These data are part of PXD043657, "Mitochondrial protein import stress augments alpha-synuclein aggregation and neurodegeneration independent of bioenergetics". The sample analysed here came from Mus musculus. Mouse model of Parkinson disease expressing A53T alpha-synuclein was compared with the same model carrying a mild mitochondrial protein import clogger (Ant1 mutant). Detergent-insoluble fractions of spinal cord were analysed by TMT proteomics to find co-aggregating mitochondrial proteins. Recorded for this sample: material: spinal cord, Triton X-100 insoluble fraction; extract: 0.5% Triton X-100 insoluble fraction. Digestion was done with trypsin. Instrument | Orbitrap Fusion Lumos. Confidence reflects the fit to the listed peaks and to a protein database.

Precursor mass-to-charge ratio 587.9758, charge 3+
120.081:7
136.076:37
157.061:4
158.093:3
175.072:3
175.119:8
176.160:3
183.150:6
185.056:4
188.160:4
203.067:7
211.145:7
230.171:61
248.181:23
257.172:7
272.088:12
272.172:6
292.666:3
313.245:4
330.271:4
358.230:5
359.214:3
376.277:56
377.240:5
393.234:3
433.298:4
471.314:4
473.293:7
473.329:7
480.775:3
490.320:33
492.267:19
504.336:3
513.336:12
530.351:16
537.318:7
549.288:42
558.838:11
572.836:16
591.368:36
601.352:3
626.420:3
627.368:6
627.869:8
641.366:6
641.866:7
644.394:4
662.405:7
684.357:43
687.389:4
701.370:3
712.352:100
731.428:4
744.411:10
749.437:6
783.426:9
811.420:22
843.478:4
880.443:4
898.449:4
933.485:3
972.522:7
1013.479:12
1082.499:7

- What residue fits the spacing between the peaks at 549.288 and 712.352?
  The gap is 163.064, which matches tyrosine (Y), residue mass 163.063.

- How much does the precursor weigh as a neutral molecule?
  M = (m/z − 1.00728) × 3 = 1760.906 Da.

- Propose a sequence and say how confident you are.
  (+229.16)-FDGYVSDSATNK(+229.16)
Est. probability: 99%
Other possibilities: none

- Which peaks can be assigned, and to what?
  120.081 [immonium F], 136.076 [immonium Y], 175.072 [int. SD-CO], 185.056 [int. SD-H2O], 203.067 [int. SD], 230.171 [whole tag], 376.277 [y_1], 377.240 [b_1], 473.293 [y_2-NH3], 490.320 [y_2], 492.267 [b_2], 549.288 [b_3], 591.368 [y_3], 644.394 [y_4-H2O], 662.405 [y_4], 684.357 [a_4], 712.352 [b_4], 731.428 [y_5-H2O], 749.437 [y_5], 783.426 [a_5], 811.420 [b_5], 880.443 [b_6-H2O], 898.449 [b_6], 933.485 [y_7-H2O], 1013.479 [b_7], 1082.499 [b_8-H2O]